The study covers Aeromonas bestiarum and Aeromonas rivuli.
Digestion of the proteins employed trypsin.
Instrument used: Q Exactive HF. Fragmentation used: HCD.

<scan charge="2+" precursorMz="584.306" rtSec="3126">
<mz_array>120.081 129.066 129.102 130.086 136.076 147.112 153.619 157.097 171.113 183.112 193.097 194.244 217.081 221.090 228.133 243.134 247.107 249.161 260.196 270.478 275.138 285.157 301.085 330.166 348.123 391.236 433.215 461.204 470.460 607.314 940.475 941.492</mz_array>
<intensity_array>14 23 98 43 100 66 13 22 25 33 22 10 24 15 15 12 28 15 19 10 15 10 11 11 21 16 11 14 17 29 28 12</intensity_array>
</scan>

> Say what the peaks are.
y1+ at 147.112, y2+ at 260.196, y3+ at 391.236, y5+ at 607.314, y8+ at 940.475, b2+ at 129.066, b3+ at 228.133, b4+ at 285.157, y1-H2O+ at 129.102, y1-NH3+ at 130.086, int. GV at 157.097, int. GY-CO at 193.097, int. SE at 217.081, int. GY at 221.090, int. ISE at 330.166, int. SEM at 348.123, int. ISEM at 461.204, immonium Y at 136.076

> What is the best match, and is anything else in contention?
1. AGVGYISEMIK (0.99)

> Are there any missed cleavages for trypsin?
No missed sites.

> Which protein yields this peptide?
Maltodextrin-binding protein (malE, A0A3S5Z8H9, Aeromonas caviae), residues 213 to 223; it is shared, with other genes numbering 1.